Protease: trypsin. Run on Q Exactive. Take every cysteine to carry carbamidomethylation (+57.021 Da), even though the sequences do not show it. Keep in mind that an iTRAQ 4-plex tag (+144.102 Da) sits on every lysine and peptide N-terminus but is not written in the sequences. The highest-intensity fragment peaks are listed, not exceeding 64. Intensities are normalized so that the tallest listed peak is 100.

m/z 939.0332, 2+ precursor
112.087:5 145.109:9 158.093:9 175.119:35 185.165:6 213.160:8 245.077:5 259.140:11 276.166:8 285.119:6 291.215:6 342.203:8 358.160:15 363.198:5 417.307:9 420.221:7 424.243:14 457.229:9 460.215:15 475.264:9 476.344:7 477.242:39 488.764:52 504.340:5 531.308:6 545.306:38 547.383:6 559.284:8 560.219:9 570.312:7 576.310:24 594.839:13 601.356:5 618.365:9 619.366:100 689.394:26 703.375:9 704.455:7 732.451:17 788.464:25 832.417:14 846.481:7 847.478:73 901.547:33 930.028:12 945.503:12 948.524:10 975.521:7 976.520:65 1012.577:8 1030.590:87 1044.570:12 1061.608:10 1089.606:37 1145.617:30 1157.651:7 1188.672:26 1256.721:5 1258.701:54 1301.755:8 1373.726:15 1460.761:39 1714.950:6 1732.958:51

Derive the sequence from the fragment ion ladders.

The precursor has m/z 939.0332 and charge 2+, which gives a neutral mass of 1876.052 Da.

For the y series, read from the C-terminus and start from water plus a proton (19.018):
y1 175.119: +156.101 = R
y2 276.166: +101.047 = T
y3 363.198: +87.032 = S
y4 420.221: +57.023 = G
y5 477.242: +57.021 = G
y6 576.310: +99.068 = V
y7 689.394: +113.084 = L/I
y8 788.464: +99.070 = V
y9 901.547: +113.083 = L/I
y10 1030.590: +129.043 = E
y11 1145.617: +115.027 = D
y12 1258.701: +113.084 = L/I
y13 1373.726: +115.025 = D
y14 1460.761: +87.035 = S
Delta (MH+ - last y): 416.30 = K(+144.10) with the terminal +144.10

b series, read from the N-terminus, starting from a proton (1.007):
b1 417.307: +416.300 = K(+144.10) with the terminal +144.10
b2 504.340: +87.033 = S
b3 619.366: +115.026 = D
b4 732.451: +113.085 = L/I
b5 847.478: +115.027 = D
b6 976.520: +129.042 = E
b7 1089.606: +113.086 = L/I
b8 1188.672: +99.066 = V
b9 1301.755: +113.083 = L/I

The matching sequence is KSDIDEIVLVGGSTR, which has a calculated mass of 1876.051 Da. Telling L from I takes more than these masses.

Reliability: 0.99
Peaks accounted for:
619.37: b3
1030.59: y10
847.48: b5
976.52: b6
1258.70: y12
1460.76: y14
477.24: y5
545.31: b7(2+)
1089.61: b7
175.12: y1
901.55: y9
1145.62: y11
1188.67: b8
689.39: y7
788.46: y8
576.31: y6
732.45: b4
1373.73: y13
358.16: IDE internal
460.22: y5-17
594.84: b8(2+)
930.03: prec-18(2+)
259.14: y2-17
948.52: a6
1061.61: a7
457.23: DEIV internal
145.11: cleaved tag
158.09: y1-17
417.31: b1
1301.76: b9
213.16: IV internal
559.28: y6-17
1012.58: y10-18
276.17: y2
342.20: EIV internal
420.22: y4
704.46: a4
476.34: a2
185.17: IV-28 internal
601.36: b3-18
112.09: R-17 immonium
363.20: y3
504.34: b2
245.08: DE internal